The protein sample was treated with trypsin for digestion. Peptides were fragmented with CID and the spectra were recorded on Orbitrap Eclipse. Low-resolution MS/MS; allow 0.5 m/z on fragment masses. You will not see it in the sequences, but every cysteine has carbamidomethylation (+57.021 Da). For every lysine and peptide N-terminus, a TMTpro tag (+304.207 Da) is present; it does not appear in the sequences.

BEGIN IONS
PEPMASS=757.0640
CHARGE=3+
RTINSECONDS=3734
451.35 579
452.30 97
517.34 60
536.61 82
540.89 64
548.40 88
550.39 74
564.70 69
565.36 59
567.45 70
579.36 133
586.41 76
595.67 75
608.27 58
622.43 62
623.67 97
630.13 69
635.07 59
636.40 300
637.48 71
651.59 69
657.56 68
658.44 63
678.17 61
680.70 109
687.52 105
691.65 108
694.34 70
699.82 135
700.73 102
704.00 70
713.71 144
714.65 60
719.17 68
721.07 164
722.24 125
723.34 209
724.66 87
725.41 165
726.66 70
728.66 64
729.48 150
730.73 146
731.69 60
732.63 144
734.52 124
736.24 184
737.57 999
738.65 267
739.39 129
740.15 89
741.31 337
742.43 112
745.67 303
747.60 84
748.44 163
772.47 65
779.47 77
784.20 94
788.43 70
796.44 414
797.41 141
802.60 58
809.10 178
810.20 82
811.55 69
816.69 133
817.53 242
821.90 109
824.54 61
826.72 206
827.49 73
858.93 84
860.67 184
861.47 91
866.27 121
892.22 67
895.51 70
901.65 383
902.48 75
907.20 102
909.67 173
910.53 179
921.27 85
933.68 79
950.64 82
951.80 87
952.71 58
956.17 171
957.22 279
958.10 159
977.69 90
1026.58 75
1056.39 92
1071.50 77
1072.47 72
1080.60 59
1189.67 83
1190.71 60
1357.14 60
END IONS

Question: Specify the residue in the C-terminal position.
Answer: That is lysine (K).

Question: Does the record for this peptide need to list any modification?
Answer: Nope.

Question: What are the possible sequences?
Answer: LVSGYDSYGNICGQK (prob. 99%)

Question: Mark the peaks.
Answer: 451.35 y1, 452.30 y1+i, 517.34 b2, 540.89 y7^2, 579.36 y2, 622.43 y8^2, 636.40 y3, 637.48 y3+i, 723.34 y10^2, 737.57 b11^2, 796.44 y4, 797.41 y4+i, 817.53 b12^2, 824.54 b5, 909.67 y5, 1026.58 b7, 1080.60 y7, 1189.67 b8, 1190.71 b8+i